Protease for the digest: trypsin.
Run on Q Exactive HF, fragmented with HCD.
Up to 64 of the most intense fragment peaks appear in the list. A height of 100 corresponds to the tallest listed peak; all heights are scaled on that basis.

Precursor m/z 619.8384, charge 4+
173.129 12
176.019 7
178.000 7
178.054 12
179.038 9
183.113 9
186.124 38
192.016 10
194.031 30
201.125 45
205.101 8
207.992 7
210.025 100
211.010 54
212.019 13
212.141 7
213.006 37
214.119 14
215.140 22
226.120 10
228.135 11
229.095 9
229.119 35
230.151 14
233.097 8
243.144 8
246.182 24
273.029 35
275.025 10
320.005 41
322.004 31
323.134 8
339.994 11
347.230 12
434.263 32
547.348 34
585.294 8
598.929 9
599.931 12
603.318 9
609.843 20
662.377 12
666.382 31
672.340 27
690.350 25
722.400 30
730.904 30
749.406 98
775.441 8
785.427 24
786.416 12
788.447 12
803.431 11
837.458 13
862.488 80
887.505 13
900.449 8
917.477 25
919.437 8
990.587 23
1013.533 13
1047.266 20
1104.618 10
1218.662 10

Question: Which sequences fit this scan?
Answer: MTKLESLNVELNNKISDISTVK
Reliability: 0.99

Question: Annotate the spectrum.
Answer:
m/z 173.13: internal SL-CO
m/z 183.11: internal SL-H2O
m/z 186.12: internal NV-CO
m/z 201.13: internal SL
m/z 205.10: a2
m/z 212.14: internal TK-H2O
m/z 214.12: internal NV
m/z 228.14: internal LN
m/z 229.10: internal NN
m/z 229.12: internal VE
m/z 230.15: internal TK
m/z 233.10: b2
m/z 243.14: internal NK
m/z 246.18: y2
m/z 347.23: y3
m/z 434.26: y4
m/z 547.35: y5
m/z 603.32: b5
m/z 609.84: y11(2+)
m/z 662.38: y6
m/z 666.38: y12(2+)
m/z 672.34: b6-H2O
m/z 690.35: b6
m/z 730.90: y13(2+)
m/z 749.41: y7
m/z 775.44: a7
m/z 785.43: b7-H2O
m/z 786.42: b7-NH3
m/z 803.43: b7
m/z 837.46: y15(2+)
m/z 862.49: y8
m/z 900.45: b8-NH3
m/z 917.48: b8
m/z 990.59: y9
m/z 1013.53: b18-NH3(2+)
m/z 1104.62: y10
m/z 1218.66: y11